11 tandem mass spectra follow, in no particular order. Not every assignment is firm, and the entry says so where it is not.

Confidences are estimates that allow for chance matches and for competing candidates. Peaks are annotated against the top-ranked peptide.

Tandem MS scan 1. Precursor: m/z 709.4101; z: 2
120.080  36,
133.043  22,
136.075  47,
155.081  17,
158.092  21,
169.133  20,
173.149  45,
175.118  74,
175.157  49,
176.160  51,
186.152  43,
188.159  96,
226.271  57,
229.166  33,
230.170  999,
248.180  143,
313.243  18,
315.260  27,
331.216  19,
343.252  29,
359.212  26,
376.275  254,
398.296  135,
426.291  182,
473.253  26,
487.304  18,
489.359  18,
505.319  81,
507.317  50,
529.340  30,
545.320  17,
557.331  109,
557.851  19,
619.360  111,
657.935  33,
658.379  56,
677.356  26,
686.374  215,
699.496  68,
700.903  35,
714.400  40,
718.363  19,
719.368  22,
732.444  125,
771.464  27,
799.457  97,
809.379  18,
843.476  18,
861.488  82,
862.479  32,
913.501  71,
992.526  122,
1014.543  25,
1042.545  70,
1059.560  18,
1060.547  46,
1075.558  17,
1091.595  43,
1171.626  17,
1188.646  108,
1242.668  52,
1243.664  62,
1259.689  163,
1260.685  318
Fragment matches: 230.170 -> tag ion, 376.275 -> y1, 398.296 -> a2, 426.291 -> b2, 487.304 -> y2-18, 505.319 -> y2, 529.340 -> a3, 557.331 -> b3, 619.360 -> y3, 658.379 -> a4, 686.374 -> b4, 732.444 -> y4, 771.464 -> a5, 799.457 -> b5, 843.476 -> y5-18, 861.488 -> y5, 913.501 -> b6, 992.526 -> y6, 1014.543 -> a7, 1042.545 -> b7, 1091.595 -> y7
Likeliest peptide: (tmt)-PVMELNEK(tmt) 0.99

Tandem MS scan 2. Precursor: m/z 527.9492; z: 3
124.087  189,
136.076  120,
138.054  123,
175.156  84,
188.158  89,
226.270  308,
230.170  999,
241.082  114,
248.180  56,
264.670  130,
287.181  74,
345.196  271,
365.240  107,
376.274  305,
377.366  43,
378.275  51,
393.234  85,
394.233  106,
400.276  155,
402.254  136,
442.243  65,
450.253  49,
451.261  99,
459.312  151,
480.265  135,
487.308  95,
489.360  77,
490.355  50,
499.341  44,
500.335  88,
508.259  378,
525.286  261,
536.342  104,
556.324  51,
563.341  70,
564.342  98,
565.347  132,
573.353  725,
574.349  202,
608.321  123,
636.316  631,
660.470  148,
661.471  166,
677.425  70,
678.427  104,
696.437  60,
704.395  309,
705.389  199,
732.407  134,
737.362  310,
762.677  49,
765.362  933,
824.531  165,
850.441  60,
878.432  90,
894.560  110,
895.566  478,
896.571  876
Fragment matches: 136.076 -> immonium Y, 230.170 -> tag ion, 287.181 -> y3(2+), 345.196 -> b1, 376.274 -> y1, 459.312 -> y2, 480.265 -> a2, 508.259 -> b2, 556.324 -> y3-17, 573.353 -> y3, 608.321 -> a3, 636.316 -> b3, 704.395 -> y4, 737.362 -> a4, 765.362 -> b4
Likeliest peptide: (tmt)-DYQELMNT(-h2o)K(tmt) 0.90

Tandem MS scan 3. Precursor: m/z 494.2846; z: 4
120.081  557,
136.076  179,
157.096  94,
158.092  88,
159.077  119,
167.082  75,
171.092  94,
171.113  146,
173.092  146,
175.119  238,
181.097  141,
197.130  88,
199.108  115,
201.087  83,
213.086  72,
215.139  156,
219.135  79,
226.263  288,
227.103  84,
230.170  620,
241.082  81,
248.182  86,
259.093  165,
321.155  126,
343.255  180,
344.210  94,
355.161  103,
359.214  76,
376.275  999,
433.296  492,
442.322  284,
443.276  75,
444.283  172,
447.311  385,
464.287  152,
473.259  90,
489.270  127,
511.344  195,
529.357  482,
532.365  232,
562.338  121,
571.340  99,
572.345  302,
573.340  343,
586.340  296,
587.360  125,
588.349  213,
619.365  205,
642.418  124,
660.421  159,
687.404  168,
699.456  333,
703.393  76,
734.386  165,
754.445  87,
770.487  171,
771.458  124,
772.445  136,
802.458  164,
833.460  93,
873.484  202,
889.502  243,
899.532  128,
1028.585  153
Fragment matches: 230.170 -> tag ion, 343.255 -> b1, 376.275 -> y1, 442.322 -> b2, 447.311 -> y2, 511.344 -> b3-18, 529.357 -> b3, 562.338 -> y3, 619.365 -> y4, 699.456 -> b5, 734.386 -> y5, 770.487 -> b6, 833.460 -> y6, 899.532 -> b7, 1028.585 -> b8
Likeliest peptide: (tmt)-LVSIGAEEIVDGN(deam)AK(tmt) 0.99

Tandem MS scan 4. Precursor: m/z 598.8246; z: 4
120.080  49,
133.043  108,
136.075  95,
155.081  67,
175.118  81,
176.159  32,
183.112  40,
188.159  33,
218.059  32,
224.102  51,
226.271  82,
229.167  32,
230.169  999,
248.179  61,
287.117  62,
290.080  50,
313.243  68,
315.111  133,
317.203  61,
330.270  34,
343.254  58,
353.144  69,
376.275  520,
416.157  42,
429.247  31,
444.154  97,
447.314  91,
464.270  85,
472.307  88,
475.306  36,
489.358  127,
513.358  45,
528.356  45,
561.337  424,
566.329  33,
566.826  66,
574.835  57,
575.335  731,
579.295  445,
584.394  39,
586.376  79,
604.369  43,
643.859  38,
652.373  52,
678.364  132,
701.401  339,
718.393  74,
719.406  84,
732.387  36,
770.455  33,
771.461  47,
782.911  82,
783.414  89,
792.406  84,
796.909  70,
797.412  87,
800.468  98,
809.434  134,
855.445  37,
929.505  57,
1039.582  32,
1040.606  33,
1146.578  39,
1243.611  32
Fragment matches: 120.080 -> immonium F, 133.043 -> immonium C(cam), 155.081 -> int. PG, 218.059 -> int. GC(cam), 230.169 -> tag ion, 290.080 -> int. C(cam)E, 315.111 -> int. PGC(cam), 317.203 -> b1, 376.275 -> y1, 444.154 -> int. PGC(cam)E, 464.270 -> b2, 472.307 -> int. NK(tmt), 489.358 -> y2, 566.329 -> b6-18(2+), 566.826 -> b6-17(2+), 575.335 -> b6(2+), 579.295 -> b3, 586.376 -> y3, 643.859 -> b8-17(2+), 652.373 -> b8(2+), 678.364 -> b4, 701.401 -> y4, 732.387 -> b9(2+), 792.406 -> b5, 796.909 -> b10(2+), 797.412 -> b10(2+) 13C, 800.468 -> y5, 929.505 -> y6, 1243.611 -> y9
Likeliest peptide: (tmt)-SFDVNK(tmt)PGC(cam)EVDD(-h2o)LK(tmt) 0.80; (tmt)-SFDVNK(tmt)PGC(cam)EVD(-h2o)DLK(tmt) 0.05

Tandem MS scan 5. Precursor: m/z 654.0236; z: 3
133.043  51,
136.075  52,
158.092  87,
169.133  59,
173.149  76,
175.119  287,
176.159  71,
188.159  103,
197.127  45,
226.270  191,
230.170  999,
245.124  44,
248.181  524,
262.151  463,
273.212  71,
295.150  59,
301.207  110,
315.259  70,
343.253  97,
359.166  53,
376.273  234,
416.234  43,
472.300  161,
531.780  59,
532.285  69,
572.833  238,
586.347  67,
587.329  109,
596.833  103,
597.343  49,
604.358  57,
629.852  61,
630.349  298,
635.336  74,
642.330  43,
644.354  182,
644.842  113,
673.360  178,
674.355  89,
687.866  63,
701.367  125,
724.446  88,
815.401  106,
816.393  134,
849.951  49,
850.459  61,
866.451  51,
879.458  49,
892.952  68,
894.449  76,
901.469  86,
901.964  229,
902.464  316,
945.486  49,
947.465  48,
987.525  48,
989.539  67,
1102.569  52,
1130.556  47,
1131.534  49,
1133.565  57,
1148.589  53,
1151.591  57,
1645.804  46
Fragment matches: 158.092 -> y1-17, 175.119 -> y1, 230.170 -> tag ion, 245.124 -> y2-17, 262.151 -> y2, 315.259 -> a1, 343.253 -> b1, 359.166 -> y3-17, 472.300 -> b2, 572.833 -> y8(2+), 586.347 -> b3, 630.349 -> y9(2+), 635.336 -> b7-18(2+), 644.354 -> b7(2+), 673.360 -> y6, 687.866 -> y10(2+), 701.367 -> b4, 816.393 -> b5, 849.951 -> b11(2+), 850.459 -> b11(2+) 13C
Likeliest peptide: (tmt)-LENN(deam)DNK(tmt)PVTNSR 0.90; (tmt)-LEN(deam)NDNK(tmt)PVTNSR 0.10

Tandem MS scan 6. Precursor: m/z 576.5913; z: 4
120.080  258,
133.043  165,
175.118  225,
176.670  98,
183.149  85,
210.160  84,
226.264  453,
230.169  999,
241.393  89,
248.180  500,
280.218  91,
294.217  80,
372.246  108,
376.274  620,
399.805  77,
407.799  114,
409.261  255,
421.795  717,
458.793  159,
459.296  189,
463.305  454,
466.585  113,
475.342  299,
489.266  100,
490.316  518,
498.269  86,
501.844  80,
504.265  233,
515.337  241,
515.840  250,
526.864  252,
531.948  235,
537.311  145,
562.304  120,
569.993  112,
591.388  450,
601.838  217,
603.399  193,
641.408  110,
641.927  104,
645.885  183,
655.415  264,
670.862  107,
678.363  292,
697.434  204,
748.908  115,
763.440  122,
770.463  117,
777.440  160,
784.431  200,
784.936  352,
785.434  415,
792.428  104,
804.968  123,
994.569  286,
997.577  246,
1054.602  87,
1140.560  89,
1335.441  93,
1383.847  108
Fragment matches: 133.043 -> immonium C(cam), 230.169 -> tag ion, 372.246 -> b2, 376.274 -> y1, 421.795 -> b4(2+), 490.316 -> y2, 526.864 -> b6(2+), 591.388 -> b7(2+), 603.399 -> y3, 655.415 -> b8(2+), 697.434 -> b9-17(2+), 763.440 -> y4, 770.463 -> b10(2+)
Likeliest peptide: (tmt)-AAIK(tmt)PLEQTEC(cam)LNK(tmt) isolated at M+1 0.99

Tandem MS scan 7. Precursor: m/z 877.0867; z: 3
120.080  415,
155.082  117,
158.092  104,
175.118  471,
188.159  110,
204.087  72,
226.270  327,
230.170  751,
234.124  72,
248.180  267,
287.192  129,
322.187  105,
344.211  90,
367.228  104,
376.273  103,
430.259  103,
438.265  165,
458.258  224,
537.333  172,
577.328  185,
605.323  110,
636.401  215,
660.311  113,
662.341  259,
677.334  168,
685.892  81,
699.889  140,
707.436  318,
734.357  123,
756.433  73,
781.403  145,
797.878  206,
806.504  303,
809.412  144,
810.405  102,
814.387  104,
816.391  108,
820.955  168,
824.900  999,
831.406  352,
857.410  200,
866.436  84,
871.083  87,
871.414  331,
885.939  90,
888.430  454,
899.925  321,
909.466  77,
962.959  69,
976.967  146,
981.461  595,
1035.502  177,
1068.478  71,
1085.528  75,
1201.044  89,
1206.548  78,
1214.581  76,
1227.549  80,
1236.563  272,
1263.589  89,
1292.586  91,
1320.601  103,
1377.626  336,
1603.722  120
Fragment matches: 120.080 -> immonium F, 155.082 -> int. GP, 158.092 -> y1-17, 175.118 -> y1, 230.170 -> tag ion, 287.192 -> b1, 322.187 -> y2, 344.211 -> b2, 430.259 -> a3, 458.258 -> b3, 577.328 -> a4, 605.323 -> b4, 660.311 -> y6-17, 662.341 -> b5, 677.334 -> y6, 734.357 -> y7, 797.878 -> b15(2+), 809.412 -> b6, 814.387 -> y8-17, 816.391 -> y17-17(2+), 824.900 -> y17(2+), 831.406 -> y8, 866.436 -> b7, 871.083 -> p-18(3+), 871.414 -> b16(2+), 888.430 -> y9, 899.925 -> b17(2+), 976.967 -> b19(2+), 981.461 -> b8, 1035.502 -> y10, 1263.589 -> y13, 1320.601 -> y14, 1377.626 -> y15
Likeliest peptide: (tmt)-GGNFGFGDSR(me2)GGGGNFGPGPGSNFR 0.90

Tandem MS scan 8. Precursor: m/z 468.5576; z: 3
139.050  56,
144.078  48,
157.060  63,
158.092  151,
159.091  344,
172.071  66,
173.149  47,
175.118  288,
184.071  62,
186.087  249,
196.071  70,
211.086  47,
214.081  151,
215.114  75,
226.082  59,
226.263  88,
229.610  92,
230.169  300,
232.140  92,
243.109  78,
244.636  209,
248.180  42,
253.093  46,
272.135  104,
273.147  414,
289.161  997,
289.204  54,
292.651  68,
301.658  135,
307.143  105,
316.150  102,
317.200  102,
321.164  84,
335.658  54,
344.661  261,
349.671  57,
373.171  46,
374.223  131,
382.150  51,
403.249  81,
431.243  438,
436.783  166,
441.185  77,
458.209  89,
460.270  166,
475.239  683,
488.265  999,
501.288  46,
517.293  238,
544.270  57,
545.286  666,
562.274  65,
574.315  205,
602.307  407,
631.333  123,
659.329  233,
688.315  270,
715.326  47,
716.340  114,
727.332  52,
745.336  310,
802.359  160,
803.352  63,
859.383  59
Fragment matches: 139.050 -> int. S(-h2o)S-18, 157.060 -> int. S(-h2o)S, 158.092 -> y1-17, 159.091 -> immonium W, 172.071 -> int. GGG, 175.118 -> y1, 184.071 -> int. GGS(-h2o), 196.071 -> int. GS(-h2o)S-18, 214.081 -> int. GS(-h2o)S, 215.114 -> y2-17, 229.610 -> y4-17(2+), 230.169 -> tag ion, 232.140 -> y2, 272.135 -> y3-17, 289.161 -> y3, 289.204 -> a1, 307.143 -> y6-18(2+), 316.150 -> y6(2+), 317.200 -> b1, 335.658 -> y7-18(2+), 344.661 -> y7(2+), 373.171 -> y8(2+), 374.223 -> b2, 403.249 -> a3, 431.243 -> b3, 458.209 -> y4-17, 460.270 -> a4, 475.239 -> y4, 488.265 -> b4, 517.293 -> a5, 545.286 -> b5, 562.274 -> y5, 574.315 -> a6, 602.307 -> b6, 631.333 -> a7, 659.329 -> b7, 688.315 -> y7, 745.336 -> y8, 802.359 -> y9, 859.383 -> y10
Likeliest peptide: (tmt)-SGGGGGGGGS(-h2o)SWGGR 0.70; (tmt)-SGGGGGGGGSS(-h2o)WGGR 0.20

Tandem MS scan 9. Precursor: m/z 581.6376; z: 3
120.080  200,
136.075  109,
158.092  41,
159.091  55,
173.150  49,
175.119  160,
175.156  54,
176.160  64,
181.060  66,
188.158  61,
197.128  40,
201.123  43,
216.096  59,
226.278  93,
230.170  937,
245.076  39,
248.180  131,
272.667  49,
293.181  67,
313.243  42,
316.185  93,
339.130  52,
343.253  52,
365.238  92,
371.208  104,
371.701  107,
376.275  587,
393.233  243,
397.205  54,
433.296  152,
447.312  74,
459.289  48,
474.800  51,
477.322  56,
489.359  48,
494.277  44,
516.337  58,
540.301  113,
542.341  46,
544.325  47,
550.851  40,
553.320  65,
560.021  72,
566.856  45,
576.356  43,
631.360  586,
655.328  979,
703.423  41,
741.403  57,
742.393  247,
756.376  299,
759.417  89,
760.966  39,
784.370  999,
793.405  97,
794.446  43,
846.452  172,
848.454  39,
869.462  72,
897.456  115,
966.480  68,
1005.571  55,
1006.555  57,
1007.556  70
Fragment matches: 120.080 -> immonium F, 136.075 -> immonium Y, 201.123 -> int. IS, 216.096 -> int. SQ, 230.170 -> tag ion, 245.076 -> int. DE, 316.185 -> y4(2+), 365.238 -> a1, 371.208 -> y5-18(2+), 371.701 -> y5-17(2+), 376.275 -> y1, 393.233 -> b1, 433.296 -> y2, 516.337 -> y3, 540.301 -> b2, 631.360 -> y4, 655.328 -> b3, 741.403 -> y5-18, 742.393 -> y5-17, 756.376 -> a4, 759.417 -> y5, 784.370 -> b4, 846.452 -> y6, 869.462 -> a5, 897.456 -> b5, 966.480 -> b6-18
Likeliest peptide: (tmt)-YFDEISQDT(-h2o)GK(tmt) 0.85; (tmt)-YFDEISQD(-h2o)TGK(tmt) 0.05

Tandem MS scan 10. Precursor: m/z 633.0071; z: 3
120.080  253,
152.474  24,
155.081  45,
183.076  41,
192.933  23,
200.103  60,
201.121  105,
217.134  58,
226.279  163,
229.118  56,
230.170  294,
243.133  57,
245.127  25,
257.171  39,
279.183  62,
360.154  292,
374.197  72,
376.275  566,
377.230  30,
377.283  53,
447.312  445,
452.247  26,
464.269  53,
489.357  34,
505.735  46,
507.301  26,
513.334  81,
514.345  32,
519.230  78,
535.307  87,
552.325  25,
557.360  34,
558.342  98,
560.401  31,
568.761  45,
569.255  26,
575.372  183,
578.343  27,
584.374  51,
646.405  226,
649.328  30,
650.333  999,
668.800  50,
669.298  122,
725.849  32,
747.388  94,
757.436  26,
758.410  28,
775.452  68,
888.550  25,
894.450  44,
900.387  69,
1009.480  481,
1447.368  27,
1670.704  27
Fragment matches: 120.080 -> immonium F, 200.103 -> int. AQ, 201.121 -> int. DL-28, 217.134 -> int. PF-28, 229.118 -> int. DL, 230.170 -> tag ion, 243.133 -> int. LE, 245.127 -> int. PF, 360.154 -> int. DPF, 376.275 -> y1, 447.312 -> y2, 464.269 -> b2, 535.307 -> b3, 557.360 -> y3-18, 558.342 -> y3-17, 575.372 -> y3, 646.405 -> y4, 650.333 -> b4, 747.388 -> b5, 757.436 -> y5-18, 775.452 -> y5, 894.450 -> b6, 1009.480 -> b7
Likeliest peptide: (tmt)-FSADPFDLEAQAK(tmt) 0.99

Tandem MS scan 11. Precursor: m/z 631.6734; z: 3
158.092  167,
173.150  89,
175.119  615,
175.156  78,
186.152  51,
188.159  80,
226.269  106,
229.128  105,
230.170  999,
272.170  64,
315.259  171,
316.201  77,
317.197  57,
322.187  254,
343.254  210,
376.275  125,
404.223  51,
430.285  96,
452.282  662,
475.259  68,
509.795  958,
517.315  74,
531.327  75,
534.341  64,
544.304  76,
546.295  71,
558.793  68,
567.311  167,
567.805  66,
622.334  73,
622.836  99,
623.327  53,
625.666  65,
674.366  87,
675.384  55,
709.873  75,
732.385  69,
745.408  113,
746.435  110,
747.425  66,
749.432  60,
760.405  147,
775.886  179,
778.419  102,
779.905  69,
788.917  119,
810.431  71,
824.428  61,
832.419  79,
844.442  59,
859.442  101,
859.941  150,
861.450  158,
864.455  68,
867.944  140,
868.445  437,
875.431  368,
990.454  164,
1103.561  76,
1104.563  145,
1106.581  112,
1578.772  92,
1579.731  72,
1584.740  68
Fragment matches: 158.092 -> y1-17, 175.119 -> y1, 229.128 -> y2-17, 230.170 -> tag ion, 315.259 -> a1, 317.197 -> y3, 343.254 -> b1, 404.223 -> y4, 430.285 -> b2, 452.282 -> y7(2+), 475.259 -> y5, 509.795 -> y8(2+), 517.315 -> b3, 546.295 -> y6, 558.793 -> y9-17(2+), 567.311 -> y9(2+), 622.334 -> y10-18(2+), 622.836 -> y10-17(2+), 625.666 -> p-18(3+), 674.366 -> b8(2+), 709.873 -> b9(2+), 745.408 -> b10(2+), 760.405 -> b5, 775.886 -> y13(2+), 779.905 -> b11-18(2+), 788.917 -> b11(2+), 824.428 -> b12(2+), 859.941 -> b13(2+), 875.431 -> b6, 990.454 -> b7
Likeliest peptide: (tmt)-LSSDQN(deam)DK(tmt)AASAAR 0.99

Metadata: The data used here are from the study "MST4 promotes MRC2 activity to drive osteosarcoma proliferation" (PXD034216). The material is from Homo sapiens. Sample conditions: strain: SaOS-2; material: osteosarcoma cells; tmt mix: MST4 overexpression and empty vector control, three replicates each. Enzyme used for proteolysis: trypsin. MS/MS on Orbitrap Fusion, fragmentation by HCD.